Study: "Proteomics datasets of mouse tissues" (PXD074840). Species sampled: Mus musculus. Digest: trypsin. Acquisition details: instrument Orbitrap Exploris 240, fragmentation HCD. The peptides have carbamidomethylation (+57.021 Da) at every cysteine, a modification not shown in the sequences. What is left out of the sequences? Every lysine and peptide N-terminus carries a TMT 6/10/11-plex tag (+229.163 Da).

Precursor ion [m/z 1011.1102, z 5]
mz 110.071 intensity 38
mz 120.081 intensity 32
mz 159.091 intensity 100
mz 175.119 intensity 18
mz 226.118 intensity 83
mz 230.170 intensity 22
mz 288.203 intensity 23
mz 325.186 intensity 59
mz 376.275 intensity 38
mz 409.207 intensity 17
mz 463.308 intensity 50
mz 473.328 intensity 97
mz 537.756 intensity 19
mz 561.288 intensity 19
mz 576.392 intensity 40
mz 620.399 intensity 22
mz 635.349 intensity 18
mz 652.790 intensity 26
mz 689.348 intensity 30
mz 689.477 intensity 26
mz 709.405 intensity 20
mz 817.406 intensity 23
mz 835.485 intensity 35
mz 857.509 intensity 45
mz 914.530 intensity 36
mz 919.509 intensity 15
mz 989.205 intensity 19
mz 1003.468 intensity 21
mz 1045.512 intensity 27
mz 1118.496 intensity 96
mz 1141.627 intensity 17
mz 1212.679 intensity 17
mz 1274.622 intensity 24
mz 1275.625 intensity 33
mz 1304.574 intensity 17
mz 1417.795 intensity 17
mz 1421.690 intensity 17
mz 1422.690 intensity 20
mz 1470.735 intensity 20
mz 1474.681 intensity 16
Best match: EAMQQADDWLGVPQVITPEEIIHPDVDEHSVMTYLSQFPK
ID confidence: good
Formula: C221[13C]8H350N52[15N]2O70S2
Calculated mass: 5050.5138 Da
Explained intensity: 60%
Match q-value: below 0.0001
Species: Mus musculus
Observed mass: 5050.515 Da
Fragment annotation:
110.071	H immonium
120.081	F immonium
159.091	W immonium
226.118	internal PQ
230.170	cleaved tag
325.186	internal VPQ
376.275	y1
473.328	y2
561.288	b3
620.399	y3
689.348	b4
817.406	b5
835.485	y5
1003.468	b7
1118.496	b8
1212.679	y8
1304.574	b9
1470.735	y23 2+
1474.681	b11